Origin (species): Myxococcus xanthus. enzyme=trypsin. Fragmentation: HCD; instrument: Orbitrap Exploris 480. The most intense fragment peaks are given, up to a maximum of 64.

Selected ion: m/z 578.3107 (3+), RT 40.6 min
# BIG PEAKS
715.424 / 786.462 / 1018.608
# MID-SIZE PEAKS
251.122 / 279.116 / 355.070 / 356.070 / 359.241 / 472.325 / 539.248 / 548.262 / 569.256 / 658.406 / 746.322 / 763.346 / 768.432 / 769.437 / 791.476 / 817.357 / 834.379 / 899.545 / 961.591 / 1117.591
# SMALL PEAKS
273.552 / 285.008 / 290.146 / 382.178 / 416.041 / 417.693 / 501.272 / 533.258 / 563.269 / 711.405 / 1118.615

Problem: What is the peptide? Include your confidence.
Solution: FMVAANEAIAGWLLAR (confidence 0.99)

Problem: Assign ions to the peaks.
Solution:
786.462	y(7)
715.424	y(6)
472.325	y(4)
658.406	y(5)
251.122	a(2)
899.545	y(8)
763.346	b(7)
817.357	b(8)-17
359.241	y(3)
834.379	b(8)
279.116	b(2)
769.437	y(7)-17
746.322	b(7)-17

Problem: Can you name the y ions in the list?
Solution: y3, y4, y5, y6, y7 and y8.